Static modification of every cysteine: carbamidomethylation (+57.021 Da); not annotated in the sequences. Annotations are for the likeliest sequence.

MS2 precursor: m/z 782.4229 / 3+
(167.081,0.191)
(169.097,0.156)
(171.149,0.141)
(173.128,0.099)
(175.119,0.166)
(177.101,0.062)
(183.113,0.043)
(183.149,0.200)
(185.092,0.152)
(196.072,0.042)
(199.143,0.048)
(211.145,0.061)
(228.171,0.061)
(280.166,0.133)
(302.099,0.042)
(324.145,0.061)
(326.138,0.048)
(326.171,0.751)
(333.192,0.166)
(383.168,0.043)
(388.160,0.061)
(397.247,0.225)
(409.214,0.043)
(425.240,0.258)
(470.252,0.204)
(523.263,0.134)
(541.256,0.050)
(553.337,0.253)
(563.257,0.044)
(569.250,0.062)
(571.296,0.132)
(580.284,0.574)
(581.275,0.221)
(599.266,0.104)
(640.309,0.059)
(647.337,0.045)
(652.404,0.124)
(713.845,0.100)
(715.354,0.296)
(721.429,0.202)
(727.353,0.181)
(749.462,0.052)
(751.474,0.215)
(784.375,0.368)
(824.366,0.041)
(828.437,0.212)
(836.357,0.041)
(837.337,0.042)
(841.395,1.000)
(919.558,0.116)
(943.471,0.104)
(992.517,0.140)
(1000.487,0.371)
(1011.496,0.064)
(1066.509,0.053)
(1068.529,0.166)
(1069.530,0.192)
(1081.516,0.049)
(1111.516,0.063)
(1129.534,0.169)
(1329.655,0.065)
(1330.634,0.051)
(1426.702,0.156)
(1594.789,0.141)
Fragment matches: y2 +WK = 333.192 | y3 +H = 470.252 | y4 +T = 571.296 | y6 +GS = 715.354 | y7 +L = 828.437 | y8 +D = 943.471 | y9 +G = 1000.487 | y10 +E = 1129.534 | y12 +SL = 1329.655 | y13 +P = 1426.702 | y13++ = 713.845 | y15 +PA = 1594.789 | b2 +VV = 199.143 | b6 = 652.404 | b7 +V = 751.474 | b9 +PA = 919.558 | y10-H2O = 1111.516 | a2 = 171.149 | EGD internal = 302.099 | PLD internal = 326.171 | GSTH internal = 383.168 | PLDV internal = 425.240 | PSLEGD internal = 599.266
Sequence: VVKPLDVPAPSLEGDLGSTHWK 0.99
Precursor mass error: +1.8 ppm
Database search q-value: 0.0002
Source protein: Synemin (SYNM, O15061)
Protein positions: 887-908
Organism: Homo sapiens
Observed mass: 2344.247 Da
Order taken from the database: K3-D6, P8-A9, S11-L12, G17-S18, W21-K22

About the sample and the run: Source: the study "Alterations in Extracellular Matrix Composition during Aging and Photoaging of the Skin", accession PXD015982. Sample source (organism): Homo sapiens. Cryo-milled skin was extracted step-wise into a cellular fraction (NaCl/CHAPS), a soluble ECM fraction (chaotrope) and an insoluble ECM fraction (CNBr digest). Each fraction was digested by FASP with trypsin and analysed by nanoLC C18 120-min gradient on an LTQ Orbitrap Velos with top-20 CID. The sample: material: skin, hip. Digested with trypsin. MS/MS acquired on LTQ Orbitrap Velos.